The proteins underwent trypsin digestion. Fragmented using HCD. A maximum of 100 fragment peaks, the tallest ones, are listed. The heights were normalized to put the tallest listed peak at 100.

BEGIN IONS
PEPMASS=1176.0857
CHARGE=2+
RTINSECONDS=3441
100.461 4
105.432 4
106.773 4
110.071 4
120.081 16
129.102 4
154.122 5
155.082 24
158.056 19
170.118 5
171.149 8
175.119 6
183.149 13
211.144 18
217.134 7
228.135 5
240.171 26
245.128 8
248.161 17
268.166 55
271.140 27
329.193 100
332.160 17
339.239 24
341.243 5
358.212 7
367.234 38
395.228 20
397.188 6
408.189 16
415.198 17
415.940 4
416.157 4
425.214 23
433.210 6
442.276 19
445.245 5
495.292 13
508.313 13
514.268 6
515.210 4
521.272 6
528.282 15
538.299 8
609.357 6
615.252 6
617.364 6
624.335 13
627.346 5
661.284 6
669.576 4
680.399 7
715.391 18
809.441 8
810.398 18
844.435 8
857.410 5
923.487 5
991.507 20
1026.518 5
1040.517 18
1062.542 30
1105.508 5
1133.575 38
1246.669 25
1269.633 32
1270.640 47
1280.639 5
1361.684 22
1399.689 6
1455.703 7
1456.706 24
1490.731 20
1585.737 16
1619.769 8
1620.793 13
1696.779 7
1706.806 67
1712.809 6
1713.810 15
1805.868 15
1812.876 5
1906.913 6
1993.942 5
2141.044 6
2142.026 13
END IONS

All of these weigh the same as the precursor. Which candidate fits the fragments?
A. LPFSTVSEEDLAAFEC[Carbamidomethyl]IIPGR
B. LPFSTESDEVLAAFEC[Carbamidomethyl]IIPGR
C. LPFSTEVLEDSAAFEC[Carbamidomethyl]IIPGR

A

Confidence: high, 99%
Marked peaks: F immonium 120.08; PG internal 155.08; y(1)+ 175.12; a(2)+ 183.15; b(2)+ 211.14; PF-CO internal 217.13; PF internal 245.13; IPG internal 268.17; y(3)+ 329.19; PFS internal 332.16; b(3)+ 358.21; PFST internal 433.21; y(4)+ 442.28; b(4)+ 445.25; b(5)-H2O+ 528.28; b(6)-H2O+ 627.35; y(6)+ 715.39; y(14)++ 810.40; y(7)+ 844.44; y(8)+ 991.51; y(9)+ 1062.54; b(10)+ 1105.51; y(10)+ 1133.58; y(11)+ 1246.67; y(12)+ 1361.68; y(13)+ 1490.73; y(14)+ 1619.77; y(15)+ 1706.81; y(16)+ 1805.87; y(17)+ 1906.91; y(18)+ 1993.94; y(19)+ 2141.04